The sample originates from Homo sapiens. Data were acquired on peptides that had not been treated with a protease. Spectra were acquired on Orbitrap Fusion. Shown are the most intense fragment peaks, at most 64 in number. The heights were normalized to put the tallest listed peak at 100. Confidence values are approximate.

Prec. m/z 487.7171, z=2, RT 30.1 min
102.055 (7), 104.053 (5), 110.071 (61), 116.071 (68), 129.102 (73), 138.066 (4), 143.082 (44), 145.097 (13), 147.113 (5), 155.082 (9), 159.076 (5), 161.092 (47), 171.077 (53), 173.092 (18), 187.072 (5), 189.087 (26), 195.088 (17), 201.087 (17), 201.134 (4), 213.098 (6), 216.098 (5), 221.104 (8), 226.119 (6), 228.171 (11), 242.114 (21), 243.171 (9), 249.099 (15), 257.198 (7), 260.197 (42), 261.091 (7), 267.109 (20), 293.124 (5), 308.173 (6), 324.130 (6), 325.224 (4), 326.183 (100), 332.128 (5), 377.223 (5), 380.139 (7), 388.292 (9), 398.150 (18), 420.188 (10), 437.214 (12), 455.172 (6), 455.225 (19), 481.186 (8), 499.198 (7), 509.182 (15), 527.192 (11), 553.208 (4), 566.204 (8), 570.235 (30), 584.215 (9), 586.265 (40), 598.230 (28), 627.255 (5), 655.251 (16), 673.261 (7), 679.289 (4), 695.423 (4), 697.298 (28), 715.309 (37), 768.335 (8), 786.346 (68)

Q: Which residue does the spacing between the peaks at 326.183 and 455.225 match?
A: The difference is 129.042, which corresponds to glutamate (E), residue mass 129.043.

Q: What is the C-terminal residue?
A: Leucine or isoleucine, L/I.

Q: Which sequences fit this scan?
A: STAEMEHGL (99%)

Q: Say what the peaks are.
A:
102.055	imm E
104.053	imm M
110.071	imm H
145.097	TA-CO internal
155.082	TA-H2O internal
161.092	a(2)
171.077	b(2)-H2O
173.092	TA internal
189.087	b(2)
195.088	HG internal
201.087	AE internal
242.114	b(3)-H2O
249.099	EH-H2O internal
261.091	EM internal
267.109	EH internal
308.173	y(3)-H2O
324.130	EHG internal
326.183	y(3)
332.128	AEM internal
380.139	MEH-H2O internal
398.150	MEH internal
437.214	y(4)-H2O
455.172	MEHG internal
455.225	y(4)
527.192	EMEH internal
586.265	y(5)
697.298	y(6)-H2O
715.309	y(6)
768.335	y(7)-H2O
786.346	y(7)